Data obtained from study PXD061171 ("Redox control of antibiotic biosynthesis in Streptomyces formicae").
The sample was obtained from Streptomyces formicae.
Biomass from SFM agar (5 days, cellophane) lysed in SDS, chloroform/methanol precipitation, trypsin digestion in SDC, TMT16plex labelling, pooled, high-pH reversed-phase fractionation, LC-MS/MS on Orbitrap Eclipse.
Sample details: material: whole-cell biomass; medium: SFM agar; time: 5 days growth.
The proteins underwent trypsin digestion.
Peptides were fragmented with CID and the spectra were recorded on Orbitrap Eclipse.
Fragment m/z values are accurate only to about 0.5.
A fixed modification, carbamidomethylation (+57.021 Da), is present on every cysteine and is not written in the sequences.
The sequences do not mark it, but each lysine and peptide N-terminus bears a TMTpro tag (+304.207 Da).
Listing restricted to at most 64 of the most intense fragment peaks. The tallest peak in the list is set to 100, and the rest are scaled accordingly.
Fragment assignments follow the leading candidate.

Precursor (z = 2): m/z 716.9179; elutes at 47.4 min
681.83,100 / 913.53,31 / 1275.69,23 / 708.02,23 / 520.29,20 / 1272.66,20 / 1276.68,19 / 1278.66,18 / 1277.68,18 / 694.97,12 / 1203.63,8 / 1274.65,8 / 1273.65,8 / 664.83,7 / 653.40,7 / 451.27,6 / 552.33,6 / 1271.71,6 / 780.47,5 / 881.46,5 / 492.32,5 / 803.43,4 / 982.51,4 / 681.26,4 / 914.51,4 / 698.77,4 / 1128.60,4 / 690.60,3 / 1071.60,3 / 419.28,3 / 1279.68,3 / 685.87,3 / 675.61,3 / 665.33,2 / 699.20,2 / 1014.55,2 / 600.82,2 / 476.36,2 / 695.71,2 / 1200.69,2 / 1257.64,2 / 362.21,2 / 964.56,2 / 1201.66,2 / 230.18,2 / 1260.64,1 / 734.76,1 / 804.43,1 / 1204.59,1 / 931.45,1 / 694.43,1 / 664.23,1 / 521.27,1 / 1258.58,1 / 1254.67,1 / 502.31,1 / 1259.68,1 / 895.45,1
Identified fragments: 451.27: y1+ +K; 552.33: y2+ +T; 653.40: y3+ +T; 913.53: y5+ +PY; 1014.55: y6+ +T; 1071.60: y7+ +G; 362.21: b1+ +G; 419.28: b2+ +G; 520.29: b3+ +T; 780.47: b5+ +PY; 881.46: b6+ +T; 982.51: b7+ +T; 502.31: b3-H2O+; 492.32: a3+; 708.02: prec-H2O++; 521.27: b3+ isotope; 914.51: y5+ isotope
Proposed peptide: GGTPYTTK (confidence 99%)
Modifications: only the fixed ones
Chemical formula: C52[13C]14H107N11[15N]4O19
Calculated monoisotopic mass: 1431.8219 Da
Measured neutral mass: 1431.821 Da
Order taken from the database: P4-Y5